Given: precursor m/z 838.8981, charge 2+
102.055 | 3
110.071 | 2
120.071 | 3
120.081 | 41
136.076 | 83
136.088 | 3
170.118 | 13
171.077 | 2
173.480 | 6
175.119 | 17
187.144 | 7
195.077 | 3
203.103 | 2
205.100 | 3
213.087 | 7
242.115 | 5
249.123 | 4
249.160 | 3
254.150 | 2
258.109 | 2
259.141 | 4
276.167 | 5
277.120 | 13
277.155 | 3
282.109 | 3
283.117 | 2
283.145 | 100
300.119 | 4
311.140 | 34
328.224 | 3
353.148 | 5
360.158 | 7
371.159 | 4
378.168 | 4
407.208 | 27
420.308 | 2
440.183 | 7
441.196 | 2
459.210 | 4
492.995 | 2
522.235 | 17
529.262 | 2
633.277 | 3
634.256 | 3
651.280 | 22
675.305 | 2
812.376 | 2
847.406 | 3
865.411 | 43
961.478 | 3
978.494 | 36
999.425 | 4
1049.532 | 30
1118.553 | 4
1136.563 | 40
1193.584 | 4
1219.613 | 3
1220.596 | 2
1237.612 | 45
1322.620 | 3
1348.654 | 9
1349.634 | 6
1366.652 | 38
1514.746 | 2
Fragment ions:
175.119 → y1 +R
276.167 → y2 +T
407.208 → y3 +M
522.235 → y4 +D
651.280 → y5 +E
865.411 → y6 +K[hydroxyisobutyryl]
978.494 → y7 +L
1049.532 → y8 +A
1136.563 → y9 +S
1237.612 → y10 +T
1366.652 → y11 +E
311.140 → b2 +YF
440.183 → b3 +E
812.376 → b7
259.141 → y2-NH3
634.256 → y5-NH3
847.406 → y6-H2O
1118.553 → y9-H2O
1220.596 → y10-NH3
1348.654 → y11-H2O
1349.634 → y11-NH3
283.145 → a2
249.123 → FE-CO internal
277.120 → FE internal
328.224 → LK[hydroxyisobutyryl] internal
360.158 → FET-H2O internal
378.168 → FET internal
441.196 → K[hydroxyisobutyryl]ED-H2O internal
459.210 → K[hydroxyisobutyryl]ED internal
102.055 → Imm-E
120.081 → Imm-F
136.076 → Imm-Y
Putative IDs:
1) YFETSALK[hydroxyisobutyryl]EDMTR [probable]
Elemental formula: C73H113N17O26S
Matched intensity: 85%
Bond coverage: 11 of 12
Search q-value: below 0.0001
Taxon: Mus musculus
Residues the ladder does not order: Y1-F2

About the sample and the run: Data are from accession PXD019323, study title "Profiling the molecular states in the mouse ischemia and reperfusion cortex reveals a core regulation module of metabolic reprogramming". Organism of origin: Mus musculus. The peptides result from digestion with trypsin. Data were collected with HCD fragmentation on Q Exactive Plus.